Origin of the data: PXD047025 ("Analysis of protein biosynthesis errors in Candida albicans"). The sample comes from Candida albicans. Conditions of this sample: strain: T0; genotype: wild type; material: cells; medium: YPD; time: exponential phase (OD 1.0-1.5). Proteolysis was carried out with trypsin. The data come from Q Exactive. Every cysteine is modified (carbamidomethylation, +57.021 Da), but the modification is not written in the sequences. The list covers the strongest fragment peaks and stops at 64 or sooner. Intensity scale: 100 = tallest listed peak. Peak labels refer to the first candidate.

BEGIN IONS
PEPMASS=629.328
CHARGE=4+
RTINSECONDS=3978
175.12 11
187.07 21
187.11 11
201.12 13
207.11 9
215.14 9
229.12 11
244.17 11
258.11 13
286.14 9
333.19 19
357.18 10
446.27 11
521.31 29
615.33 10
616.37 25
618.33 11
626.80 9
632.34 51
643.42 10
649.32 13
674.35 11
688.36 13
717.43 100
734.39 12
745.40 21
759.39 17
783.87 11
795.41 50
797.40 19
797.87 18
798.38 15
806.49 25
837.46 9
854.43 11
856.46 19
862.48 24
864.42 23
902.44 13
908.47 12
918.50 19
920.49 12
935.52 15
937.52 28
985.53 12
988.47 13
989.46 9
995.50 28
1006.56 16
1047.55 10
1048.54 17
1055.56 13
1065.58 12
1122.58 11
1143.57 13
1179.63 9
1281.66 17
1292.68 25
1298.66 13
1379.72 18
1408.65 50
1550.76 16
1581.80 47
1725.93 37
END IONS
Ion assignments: y1 = 175.12, y8 = 918.50, y9 = 1055.56, y11 = 1281.66, b8 = 902.44
Putative IDs: {"KLTTDDLDFIAPEHDVYLVGPR": 0.90}
Modifications: none
Calculated mass: 2513.2802 Da
Residues whose order the peaks leave open: K1-D8, F9-A11, P12-E13, D15-P21
Probable second peptide in the scan: ADVDVSCFSYEGIDAIK (3+, m/z 630.29): b2 = 187.07, b3 = 286.14, y7 = 745.40, y8 = 908.47, y9 = 995.50